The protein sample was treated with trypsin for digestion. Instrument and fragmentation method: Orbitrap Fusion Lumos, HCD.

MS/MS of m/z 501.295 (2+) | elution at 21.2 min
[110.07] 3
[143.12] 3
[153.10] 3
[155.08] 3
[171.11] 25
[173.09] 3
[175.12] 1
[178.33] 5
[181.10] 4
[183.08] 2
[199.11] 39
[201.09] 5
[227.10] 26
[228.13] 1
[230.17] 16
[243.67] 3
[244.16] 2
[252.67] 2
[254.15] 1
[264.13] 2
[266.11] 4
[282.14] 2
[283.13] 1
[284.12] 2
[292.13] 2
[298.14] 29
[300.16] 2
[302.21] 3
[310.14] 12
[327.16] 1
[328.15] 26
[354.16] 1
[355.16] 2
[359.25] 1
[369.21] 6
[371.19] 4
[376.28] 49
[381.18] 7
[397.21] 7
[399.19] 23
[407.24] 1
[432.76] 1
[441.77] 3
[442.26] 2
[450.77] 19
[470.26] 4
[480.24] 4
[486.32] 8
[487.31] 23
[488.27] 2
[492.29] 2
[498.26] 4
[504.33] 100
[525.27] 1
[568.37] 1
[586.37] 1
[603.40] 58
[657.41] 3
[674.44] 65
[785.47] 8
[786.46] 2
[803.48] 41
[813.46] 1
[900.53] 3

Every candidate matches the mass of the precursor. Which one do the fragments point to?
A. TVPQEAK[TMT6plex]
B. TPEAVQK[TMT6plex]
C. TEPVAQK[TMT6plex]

Answer: B
b and y ions with a match: 3 for A, 11 for B and 7 for C.

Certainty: 99%
Ions assigned: 376.28 -> y1, 504.33 -> y2, 603.40 -> y3, 674.44 -> y4, 803.48 -> y5, 900.53 -> y6, 450.77 -> y6^2, 199.11 -> b2, 328.15 -> b3, 399.19 -> b4, 498.26 -> b5, 359.25 -> y1-NH3, 486.32 -> y2-H2O, 487.31 -> y2-NH3, 586.37 -> y3-NH3, 657.41 -> y4-NH3, 785.47 -> y5-H2O, 786.46 -> y5-NH3, 441.77 -> y6-H2O^2, 442.26 -> y6-NH3^2, 181.10 -> b2-H2O, 310.14 -> b3-H2O, 381.18 -> b4-H2O, 480.24 -> b5-H2O, 171.11 -> a2, 300.16 -> a3, 371.19 -> a4, 470.26 -> a5, 492.29 -> precursor-H2O^2, 173.09 -> internal EA-CO, 183.08 -> internal EA-H2O, 201.09 -> internal EA, 227.10 -> internal PE, 228.13 -> internal VQ, 298.14 -> internal PEA, 397.21 -> internal PEAV, 525.27 -> internal PEAVQ, 230.17 -> whole tag